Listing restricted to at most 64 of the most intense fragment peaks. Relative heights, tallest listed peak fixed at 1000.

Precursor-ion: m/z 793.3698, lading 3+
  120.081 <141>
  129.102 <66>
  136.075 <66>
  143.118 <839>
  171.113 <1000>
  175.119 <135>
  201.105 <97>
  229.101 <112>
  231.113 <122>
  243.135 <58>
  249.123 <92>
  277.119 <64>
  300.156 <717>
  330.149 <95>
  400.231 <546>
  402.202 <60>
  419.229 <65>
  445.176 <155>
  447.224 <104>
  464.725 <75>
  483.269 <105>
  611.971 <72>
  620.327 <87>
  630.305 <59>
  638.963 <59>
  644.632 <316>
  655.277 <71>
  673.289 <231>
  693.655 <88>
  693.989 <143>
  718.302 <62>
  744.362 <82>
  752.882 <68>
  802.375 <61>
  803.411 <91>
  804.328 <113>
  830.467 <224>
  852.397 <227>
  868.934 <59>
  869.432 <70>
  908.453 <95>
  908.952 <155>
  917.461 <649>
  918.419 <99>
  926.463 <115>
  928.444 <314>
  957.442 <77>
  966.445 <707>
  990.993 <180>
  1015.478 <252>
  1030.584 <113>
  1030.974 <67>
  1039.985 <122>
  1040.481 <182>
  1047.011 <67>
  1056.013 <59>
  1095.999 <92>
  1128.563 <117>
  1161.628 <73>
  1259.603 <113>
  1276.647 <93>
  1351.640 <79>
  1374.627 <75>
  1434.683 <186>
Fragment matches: 175.119 y1; 400.231 y3; 718.302 y5; 928.444 y7; 464.725 y7^2; 1015.478 y8; 1128.563 y9; 1259.603 y10; 630.305 y10^2; 1374.627 y11; 744.362 y12^2; 852.397 y14^2; 966.445 y16^2; 1039.985 y17^2; 693.655 y17^3; 171.113 b2; 300.156 b3; 447.224 b4; 483.269 y4-H3PO4; 620.327 y5-H3PO4; 830.467 y7-H3PO4; 1030.584 y9-H3PO4; 1161.628 y10-H3PO4; 1276.647 y11-H3PO4; 752.882 y13-H3PO4^2; 803.411 y14-H3PO4^2; 868.934 y15-H3PO4^2; 917.461 y16-H3PO4^2; 957.442 y16-H2O^2; 990.993 y17-H3PO4^2; 1030.974 y17-H2O^2; 1095.999 y18-NH3^2; 143.118 a2; 419.229 a4; 201.105 internal PM-CO; 229.101 internal PM; 243.135 internal LE; 249.123 internal EF-CO; 277.119 internal EF; 330.149 internal PMT; 445.176 internal PMTD; 673.289 internal PMTDLD; 120.081 F immonium; 693.989 y17^3 13C; 869.432 y15-H3PO4^2 13C; 1040.481 y17^2 13C
Peptide candidates: {"GLEFPMTDLDMLSPIHT(ph)PQR": 0.99}
Molecular formula: C101H161N26O34PS2
Monoisotopic mass: 2377.0848 Da
Precursor mass error: +1.2 ppm
Matched intensity: 83%
Bonds covered: 13 of 19
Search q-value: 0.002
From protein: Target of Myb1 membrane trafficking protein (TOM1, O60784)
Measured neutral mass: 2377.088 Da

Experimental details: Material from Homo sapiens was analysed. Experimental condition: strain: U2OS; material: cells; genotype: overexpression of TMEM55B-GFP; extract: GFP immunoprecipitation, gel bands. The protein sample was treated with trypsin for digestion. Data were collected with HCD fragmentation on Orbitrap Fusion Lumos.